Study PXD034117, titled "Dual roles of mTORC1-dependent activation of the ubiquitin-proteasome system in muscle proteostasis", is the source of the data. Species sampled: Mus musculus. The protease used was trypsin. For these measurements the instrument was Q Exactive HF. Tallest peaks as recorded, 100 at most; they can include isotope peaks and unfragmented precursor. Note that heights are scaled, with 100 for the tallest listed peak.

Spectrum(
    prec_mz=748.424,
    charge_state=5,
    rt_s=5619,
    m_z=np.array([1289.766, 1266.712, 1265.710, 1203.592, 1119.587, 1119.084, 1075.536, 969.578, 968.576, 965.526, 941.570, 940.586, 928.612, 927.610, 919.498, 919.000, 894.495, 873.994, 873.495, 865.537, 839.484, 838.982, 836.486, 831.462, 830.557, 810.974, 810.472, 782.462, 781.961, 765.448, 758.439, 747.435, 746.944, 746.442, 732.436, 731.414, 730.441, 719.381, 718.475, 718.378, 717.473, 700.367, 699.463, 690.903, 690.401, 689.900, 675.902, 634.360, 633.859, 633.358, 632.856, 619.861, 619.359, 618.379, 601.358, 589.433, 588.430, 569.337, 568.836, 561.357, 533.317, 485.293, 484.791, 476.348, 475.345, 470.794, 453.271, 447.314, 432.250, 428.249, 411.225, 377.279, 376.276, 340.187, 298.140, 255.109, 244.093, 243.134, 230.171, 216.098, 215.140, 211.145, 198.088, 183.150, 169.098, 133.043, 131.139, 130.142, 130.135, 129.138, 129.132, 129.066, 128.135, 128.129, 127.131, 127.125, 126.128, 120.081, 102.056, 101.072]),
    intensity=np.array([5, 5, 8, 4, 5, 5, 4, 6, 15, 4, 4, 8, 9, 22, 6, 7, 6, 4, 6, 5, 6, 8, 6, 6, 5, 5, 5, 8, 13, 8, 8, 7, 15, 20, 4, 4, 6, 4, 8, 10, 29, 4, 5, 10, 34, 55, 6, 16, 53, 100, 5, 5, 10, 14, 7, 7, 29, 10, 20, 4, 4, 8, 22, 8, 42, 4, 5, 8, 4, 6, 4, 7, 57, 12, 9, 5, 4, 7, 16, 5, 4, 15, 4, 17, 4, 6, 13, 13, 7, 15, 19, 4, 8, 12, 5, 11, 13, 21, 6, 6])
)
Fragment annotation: 376.28 [y1], 475.35 [y2], 588.43 [y3], 717.47 [y4], 830.56 [y5], 927.61 [y6], 1289.77 [y9], 758.44 [b5], 428.25 [b6^2], 968.58 [b7], 484.79 [b7^2], 533.32 [b8^2], 568.84 [b9^2], 1265.71 [b10], 633.36 [b10^2], 689.90 [b11^2], 746.44 [b12^2], 781.96 [b13^2], 810.47 [b14^2], 838.98 [b15^2], 919.00 [b16^2], 1119.08 [b21^2], 699.46 [y4-18], 730.44 [a5], 940.59 [a7], 129.07 [internal AG], 169.10 [internal PA], 183.15 [internal IP-28], 198.09 [internal SQ-18], 211.15 [internal IP], 215.14 [internal EI-28], 216.10 [internal SQ], 243.13 [internal EI], 298.14 [internal PAE], 340.19 [internal PLE], 411.23 [internal LPAE], 453.27 [internal PLEI], 101.07 [imm(Q)], 102.06 [imm(E)], 120.08 [imm(F)], 133.04 [imm(C(cam))], 230.17 [tag ion], 126.13 [reporter ion], 127.13 [reporter ion], 127.13 [reporter ion], 128.13 [reporter ion], 128.14 [reporter ion], 129.13 [reporter ion], 129.14 [reporter ion], 130.14 [reporter ion], 130.14 [reporter ion], 131.14 [reporter ion], 377.28 [y1 isotope], 476.35 [y2 isotope], 485.29 [b7^2 isotope], 569.34 [b9^2 isotope], 589.43 [y3 isotope], 633.86 [b10^2 isotope], 634.36 [b10^2 2nd isotope], 690.40 [b11^2 isotope], 690.90 [b11^2 2nd isotope], 718.48 [y4 isotope], 746.94 [b12^2 isotope], 782.46 [b13^2 isotope], 810.97 [b14^2 isotope], 839.48 [b15^2 isotope], 919.50 [b16^2 isotope], 928.61 [y6 isotope], 969.58 [b7 isotope], 1119.59 [b21^2 isotope], 1266.71 [b10 isotope]
Proposed sequence: (+229.16)-RDGSIPLPAEILAGGC(+57.02)AGGSQVIFTNPLEIVK(+229.16)
ID confidence: high
Other possibilities: none found
Molecular formula: C161[13C]8H279N41[15N]2O49S
Calculated mass: 3737.0592 Da
Share of listed intensity explained: 86%
Backbone bonds with an ion: 20 of 31
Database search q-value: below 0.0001
Protein: Electrogenic aspartate/glutamate antiporter SLC25A12, mitochondrial (Slc25a12, Q8BH59)
Protein positions: 420-451
Organism: Mus musculus
Precursor neutral mass: 3737.084 Da
Order not fixed by the main ion series: R1-I5, A17-Q21, V22-I23, F24-N26